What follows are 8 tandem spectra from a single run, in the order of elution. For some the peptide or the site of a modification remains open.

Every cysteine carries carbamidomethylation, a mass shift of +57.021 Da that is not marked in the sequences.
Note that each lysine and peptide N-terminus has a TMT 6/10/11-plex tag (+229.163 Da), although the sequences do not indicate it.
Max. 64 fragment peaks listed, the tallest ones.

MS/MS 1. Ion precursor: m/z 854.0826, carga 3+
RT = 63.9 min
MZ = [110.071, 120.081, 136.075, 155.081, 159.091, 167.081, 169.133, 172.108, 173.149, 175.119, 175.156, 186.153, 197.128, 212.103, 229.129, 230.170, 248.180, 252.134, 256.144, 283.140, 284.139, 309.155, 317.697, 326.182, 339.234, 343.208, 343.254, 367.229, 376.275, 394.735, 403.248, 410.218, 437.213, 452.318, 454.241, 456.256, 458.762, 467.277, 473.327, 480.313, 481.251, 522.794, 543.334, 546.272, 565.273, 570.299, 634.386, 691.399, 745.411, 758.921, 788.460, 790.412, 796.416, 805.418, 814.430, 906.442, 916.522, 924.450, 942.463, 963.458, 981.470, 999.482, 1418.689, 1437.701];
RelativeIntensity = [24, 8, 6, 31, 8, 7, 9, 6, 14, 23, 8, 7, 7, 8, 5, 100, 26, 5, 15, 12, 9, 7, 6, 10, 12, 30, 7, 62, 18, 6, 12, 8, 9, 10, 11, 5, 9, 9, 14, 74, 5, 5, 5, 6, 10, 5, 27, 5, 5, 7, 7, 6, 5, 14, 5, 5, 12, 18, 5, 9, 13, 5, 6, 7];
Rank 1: HLPGPGQQPGPWGPEQASS(ph)PAR
Estimated probability: 0.85
Also possible: HLPGPGQQPGPWGPEQAS(ph)SPAR - 0.15
Localization is not certain.
Fragment assignments (best match):
230.17: whole tag
480.31: b2
367.23: b1
155.08: int(PG)
343.21: y3
634.39: b4
110.07: H immonium
175.12: y1
924.45: y9-H3PO4
256.14: int(PW-CO)
981.47: y10-H3PO4
283.14: int(PGQ)
339.23: a1
916.52: b7
452.32: a2
565.27: int(PGPGQQ)
326.18: y3-NH3
458.76: b7^2
437.21: int(PGPGQ)
284.14: int(PW)
212.10: int(GPG)
159.09: W immonium
309.16: int(PGPG)
788.46: b6
172.11: y3^2
394.74: b6^2
317.70: b4^2
1418.69: y14-H3PO4
229.13: y2-NH3
252.13: int(PGP)
570.30: y6-H3PO4
522.79: b8^2

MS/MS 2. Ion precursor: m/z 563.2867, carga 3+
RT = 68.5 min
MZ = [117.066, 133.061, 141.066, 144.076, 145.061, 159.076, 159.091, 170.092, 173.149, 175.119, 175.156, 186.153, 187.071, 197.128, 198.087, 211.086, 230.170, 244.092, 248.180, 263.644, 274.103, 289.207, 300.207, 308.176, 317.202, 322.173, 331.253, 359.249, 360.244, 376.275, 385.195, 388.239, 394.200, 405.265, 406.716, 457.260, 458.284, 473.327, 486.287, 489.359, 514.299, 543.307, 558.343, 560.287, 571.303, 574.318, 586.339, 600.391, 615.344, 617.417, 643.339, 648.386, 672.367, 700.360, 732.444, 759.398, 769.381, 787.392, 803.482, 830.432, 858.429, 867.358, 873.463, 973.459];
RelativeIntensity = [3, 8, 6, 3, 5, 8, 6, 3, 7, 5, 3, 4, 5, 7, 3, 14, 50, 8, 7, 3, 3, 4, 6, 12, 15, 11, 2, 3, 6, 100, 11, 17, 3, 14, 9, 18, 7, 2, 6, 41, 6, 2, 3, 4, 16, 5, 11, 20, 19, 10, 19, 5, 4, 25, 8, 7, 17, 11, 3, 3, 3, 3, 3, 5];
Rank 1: SAS(ph)WGSADQLK
Estimated probability: 0.99
Fragment assignments:
376.28: y1
230.17: whole tag
489.36: y2
700.36: b5-H3PO4
600.39: y3-NH3
643.34: b4-H3PO4
457.26: b3-H3PO4
388.24: b2
317.20: b1
787.39: b6-H3PO4
617.42: y3
244.09: int(DQ)
159.08: int(SA)
732.44: y4
360.24: a2
141.07: int(SA-H2O)
159.09: W immonium
145.06: int(GS)
973.46: b8-H3PO4
187.07: int(AD)
289.21: a1
867.36: b6-H2O
117.07: int(GS-CO)
858.43: b7-H3PO4
359.25: y1-NH3
803.48: y5
274.10: int(SAD)

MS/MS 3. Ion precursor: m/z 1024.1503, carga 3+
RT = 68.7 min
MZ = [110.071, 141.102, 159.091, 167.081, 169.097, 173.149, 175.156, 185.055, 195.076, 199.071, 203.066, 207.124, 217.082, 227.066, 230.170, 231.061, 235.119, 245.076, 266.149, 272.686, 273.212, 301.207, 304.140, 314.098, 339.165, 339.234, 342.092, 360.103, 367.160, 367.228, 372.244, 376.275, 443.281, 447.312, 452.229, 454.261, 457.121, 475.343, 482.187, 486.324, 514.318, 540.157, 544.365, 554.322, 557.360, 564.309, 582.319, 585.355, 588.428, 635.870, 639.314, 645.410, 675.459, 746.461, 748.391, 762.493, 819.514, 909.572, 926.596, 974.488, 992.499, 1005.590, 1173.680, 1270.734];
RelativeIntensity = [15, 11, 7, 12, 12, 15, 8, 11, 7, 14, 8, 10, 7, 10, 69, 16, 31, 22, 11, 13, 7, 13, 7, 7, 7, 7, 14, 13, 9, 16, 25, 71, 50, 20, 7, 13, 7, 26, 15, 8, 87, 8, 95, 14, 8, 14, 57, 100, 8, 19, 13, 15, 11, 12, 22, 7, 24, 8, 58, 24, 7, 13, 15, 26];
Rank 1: HSQPS(ph)PEPHS(ph)PTEPPAWGSSIVK
Estimated probability: 0.55
Also possible: HSQPSPEPHS(ph)PT(ph)EPPAWGSSIVK - 0.40
Localization is not certain.
Fragment assignments (best match):
376.28: y1
230.17: whole tag
582.32: b3
1270.73: y10
475.34: y2
974.49: b7-H3PO4
819.51: y6
748.39: b5-H3PO4
635.87: y10^2
367.23: b1
1173.68: y9
110.07: H immonium
564.31: b3-H2O
554.32: a3
1005.59: y7
454.26: b2
675.46: y4
266.15: int(PPA)
588.43: y3
159.09: W immonium
762.49: y5
452.23: int(PPAW)
339.23: a1

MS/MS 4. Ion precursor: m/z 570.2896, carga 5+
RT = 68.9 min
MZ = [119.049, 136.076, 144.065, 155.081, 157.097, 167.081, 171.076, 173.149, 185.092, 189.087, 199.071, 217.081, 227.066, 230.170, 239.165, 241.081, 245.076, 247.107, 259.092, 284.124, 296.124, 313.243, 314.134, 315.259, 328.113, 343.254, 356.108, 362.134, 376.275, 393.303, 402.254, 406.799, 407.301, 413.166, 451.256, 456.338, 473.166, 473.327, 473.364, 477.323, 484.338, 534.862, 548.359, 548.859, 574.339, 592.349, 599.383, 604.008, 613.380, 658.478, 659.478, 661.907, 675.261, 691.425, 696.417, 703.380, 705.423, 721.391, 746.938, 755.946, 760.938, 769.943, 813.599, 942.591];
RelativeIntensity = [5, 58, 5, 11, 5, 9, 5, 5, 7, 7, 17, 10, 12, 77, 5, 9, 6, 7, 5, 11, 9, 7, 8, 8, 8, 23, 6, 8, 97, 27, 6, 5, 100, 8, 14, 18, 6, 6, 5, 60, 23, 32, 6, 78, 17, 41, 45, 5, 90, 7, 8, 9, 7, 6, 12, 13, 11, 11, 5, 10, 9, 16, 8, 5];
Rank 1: LLKPGEEPSEYT(ph)DEEDTK
Estimated probability: 0.40
Also possible: LLKPGEEPSEY(ph)TDEEDTK - 0.40; LLKPGEEPS(ph)EYTDEEDTK - 0.20
Localization is not certain.
Fragment assignments (best match):
407.30: b3^2
376.28: y1
613.38: b7^2
548.86: b6^2
230.17: whole tag
477.32: y2
136.08: Y immonium
592.35: y3
343.25: b1
484.34: b5^2
456.34: b2
199.07: int(SE-H2O)
574.34: y3-H2O
769.94: b10^2
703.38: y4-H2O
696.42: b9-H2O^2
227.07: int(DE-H2O)
284.12: int(PGE)
155.08: int(PG)
721.39: y4
705.42: b9^2
217.08: int(SE)
760.94: b10-H2O^2
167.08: int(PS-H2O)
241.08: int(EE-H2O)
296.12: int(EPS-H2O)
661.91: b8^2
315.26: a1
813.60: b3
314.13: int(EPS)
413.17: int(PGEE)
189.09: int(SE-CO)
185.09: int(PS)
245.08: int(DE)
259.09: int(EE)
157.10: int(PS-CO)
239.17: y2^2

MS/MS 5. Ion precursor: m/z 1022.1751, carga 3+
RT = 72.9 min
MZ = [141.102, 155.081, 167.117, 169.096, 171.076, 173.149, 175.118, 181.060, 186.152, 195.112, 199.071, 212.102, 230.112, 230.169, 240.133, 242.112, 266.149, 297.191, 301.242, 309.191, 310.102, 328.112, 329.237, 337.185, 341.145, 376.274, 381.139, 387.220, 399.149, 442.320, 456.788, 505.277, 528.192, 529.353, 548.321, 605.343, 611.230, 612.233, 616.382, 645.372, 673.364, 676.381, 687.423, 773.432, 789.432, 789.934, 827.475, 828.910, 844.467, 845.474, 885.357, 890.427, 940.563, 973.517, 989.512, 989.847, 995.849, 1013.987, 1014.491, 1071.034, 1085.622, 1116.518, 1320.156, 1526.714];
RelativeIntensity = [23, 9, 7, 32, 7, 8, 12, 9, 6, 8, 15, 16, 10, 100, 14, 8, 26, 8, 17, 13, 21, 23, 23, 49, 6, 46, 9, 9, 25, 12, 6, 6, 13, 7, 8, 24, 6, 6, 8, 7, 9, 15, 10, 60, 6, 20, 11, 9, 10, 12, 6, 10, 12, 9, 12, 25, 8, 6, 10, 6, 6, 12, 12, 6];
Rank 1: VLSSAAS(ph)LPGSELPSSRPEGSQGGELSR
Estimated probability: 0.80
Also possible: VLSSAASLPGS(ph)ELPSSRPEGSQGGELSR - 0.05
Localization is not certain.
Fragment assignments (best match):
230.17: whole tag
989.85: parent-H3PO4^3 iso1
329.24: b1
301.24: a1
442.32: b2
1116.52: y11
940.56: b8-H3PO4
175.12: y1
989.51: parent-H3PO4^3
827.48: b7-H3PO4
687.42: b5
1014.49: y20^2 iso1
890.43: y9
828.91: y16^2
616.38: b4
529.35: b3
1526.71: y15-NH3
1013.99: y20^2

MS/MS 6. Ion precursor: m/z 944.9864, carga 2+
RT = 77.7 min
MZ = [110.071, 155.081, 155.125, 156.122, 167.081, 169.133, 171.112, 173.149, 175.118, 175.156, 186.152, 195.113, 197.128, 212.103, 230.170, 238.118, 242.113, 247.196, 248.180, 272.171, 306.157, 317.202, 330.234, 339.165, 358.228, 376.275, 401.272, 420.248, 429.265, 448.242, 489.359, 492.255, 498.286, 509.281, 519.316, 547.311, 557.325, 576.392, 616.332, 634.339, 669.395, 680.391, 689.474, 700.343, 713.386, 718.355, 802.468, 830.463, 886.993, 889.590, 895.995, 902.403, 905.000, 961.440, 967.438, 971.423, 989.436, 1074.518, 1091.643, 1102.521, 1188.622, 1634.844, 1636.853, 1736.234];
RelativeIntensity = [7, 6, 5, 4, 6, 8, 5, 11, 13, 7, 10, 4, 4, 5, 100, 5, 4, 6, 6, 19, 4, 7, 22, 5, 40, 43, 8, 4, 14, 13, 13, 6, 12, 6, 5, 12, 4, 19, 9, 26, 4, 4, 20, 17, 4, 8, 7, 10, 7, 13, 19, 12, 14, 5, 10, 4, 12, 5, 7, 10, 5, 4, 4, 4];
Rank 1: QAS(ph)SDSDSILSLK
Estimated probability: 0.65
Also possible: QASS(ph)DSDSILSLK - 0.20; QASSDS(ph)DSILSLK - 0.15
Localization is not certain.
Fragment assignments (best match):
230.17: whole tag
376.28: y1
358.23: b1
330.23: a1
689.47: y4
576.39: y3
896.00: parent-H3PO4^2
700.34: b5-H3PO4
429.27: b2
889.59: y6
489.36: y2
902.40: b7-H3PO4
989.44: b8-H3PO4
498.29: b3-H3PO4
1102.52: b9-H3PO4
401.27: a2
1091.64: y8

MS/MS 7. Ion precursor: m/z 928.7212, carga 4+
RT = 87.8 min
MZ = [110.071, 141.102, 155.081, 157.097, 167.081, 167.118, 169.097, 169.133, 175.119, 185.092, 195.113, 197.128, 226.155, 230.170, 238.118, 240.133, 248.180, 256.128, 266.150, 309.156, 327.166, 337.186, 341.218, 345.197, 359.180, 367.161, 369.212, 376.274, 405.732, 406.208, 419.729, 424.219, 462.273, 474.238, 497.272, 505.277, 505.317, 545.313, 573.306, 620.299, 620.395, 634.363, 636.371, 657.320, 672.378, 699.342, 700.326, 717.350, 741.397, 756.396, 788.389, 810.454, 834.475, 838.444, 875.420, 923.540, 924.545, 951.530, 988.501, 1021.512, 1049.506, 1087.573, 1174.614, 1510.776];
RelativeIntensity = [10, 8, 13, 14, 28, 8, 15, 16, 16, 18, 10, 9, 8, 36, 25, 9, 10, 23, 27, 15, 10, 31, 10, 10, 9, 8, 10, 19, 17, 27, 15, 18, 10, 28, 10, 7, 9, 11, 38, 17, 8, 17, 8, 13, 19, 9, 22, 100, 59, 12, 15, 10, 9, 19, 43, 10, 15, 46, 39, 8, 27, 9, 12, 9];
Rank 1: DEVVS(ph)PLPSALQGPSGSLSAPPAASVISAPPSSSSR
Estimated probability: 0.90
Fragment assignments:
717.35: y7
741.40: b5-H3PO4
951.53: b7-H3PO4
875.42: y9
988.50: y10
573.31: b3
230.17: whole tag
337.19: int(APPA)
474.24: b2
167.08: int(PS-H2O)
266.15: int(APP)
1049.51: b7
238.12: int(PSA-H2O)
256.13: int(PSA)
700.33: y7-NH3
838.44: b6-H3PO4
672.38: b4
424.22: int(PPAAS)
185.09: int(PS)
620.30: y6
175.12: y1
788.39: y8
169.10: int(AP)
157.10: int(PS-CO)
155.08: int(GP)
1174.61: y12
545.31: a3
345.20: b1
497.27: int(PSALQ)
327.17: int(PAAS)
369.21: int(LPSA)
195.11: int(PP)
699.34: y7-H2O
1510.78: y16
359.18: y7^2
1087.57: y11
240.13: int(PAA)
167.12: int(PP-CO)
141.10: int(AP-CO)
1021.51: a7

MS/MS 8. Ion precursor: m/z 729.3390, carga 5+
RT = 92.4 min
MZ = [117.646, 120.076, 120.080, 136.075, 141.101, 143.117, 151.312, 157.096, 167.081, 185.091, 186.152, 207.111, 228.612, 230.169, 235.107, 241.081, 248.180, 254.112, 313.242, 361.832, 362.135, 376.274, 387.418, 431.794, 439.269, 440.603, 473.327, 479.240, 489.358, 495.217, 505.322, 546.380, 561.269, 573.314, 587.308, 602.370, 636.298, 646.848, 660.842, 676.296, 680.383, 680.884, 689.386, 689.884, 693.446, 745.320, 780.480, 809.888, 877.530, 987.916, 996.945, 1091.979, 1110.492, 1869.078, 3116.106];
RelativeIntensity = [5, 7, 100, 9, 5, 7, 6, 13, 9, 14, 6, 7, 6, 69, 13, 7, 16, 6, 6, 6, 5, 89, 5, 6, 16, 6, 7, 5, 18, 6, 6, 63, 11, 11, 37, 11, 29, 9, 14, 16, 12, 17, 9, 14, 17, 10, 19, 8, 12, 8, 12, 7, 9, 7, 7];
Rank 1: SEDDS(ph)AKFDS(ph)NEEDSASVFSPSFGLK
Estimated probability: 0.55
Also possible: SEDDS(ph)AKFDSNEEDSASVFS(ph)PSFGLK - 0.20; SEDDS(ph)AKFDSNEEDS(ph)ASVFSPSFGLK - 0.05; SEDDS(ph)AKFDSNEEDSAS(ph)VFSPSFGLK - 0.05
Localization is not certain.
Fragment assignments (best match):
120.08: F immonium
376.27: y1
230.17: whole tag
546.38: y3
587.31: b7-H3PO4^2
636.30: b7^2
780.48: y5
489.36: y2
693.45: y4
676.30: b4
439.27: y6^2
185.09: int(SP)
660.84: b8-H3PO4^2
235.11: int(FS)
157.10: int(SP-CO)
877.53: y6
561.27: b3
745.32: b5-H3PO4
167.08: int(SP-H2O)
987.92: b13-H3PO4^2
207.11: int(FS-CO)

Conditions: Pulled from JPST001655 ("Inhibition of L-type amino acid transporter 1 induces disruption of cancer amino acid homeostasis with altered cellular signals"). Source organism: Homo sapiens. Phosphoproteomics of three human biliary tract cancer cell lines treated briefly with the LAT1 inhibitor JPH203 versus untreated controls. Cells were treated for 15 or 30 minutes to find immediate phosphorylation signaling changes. Conditions of this sample: material: biliary tract cancer cells; strain: KKU-100; time: 15 min; extract: Fe(III)-IMAC phosphopeptide enrichment. The digestion used trypsin. The mass spectrometer used for acquisition was Q Exactive.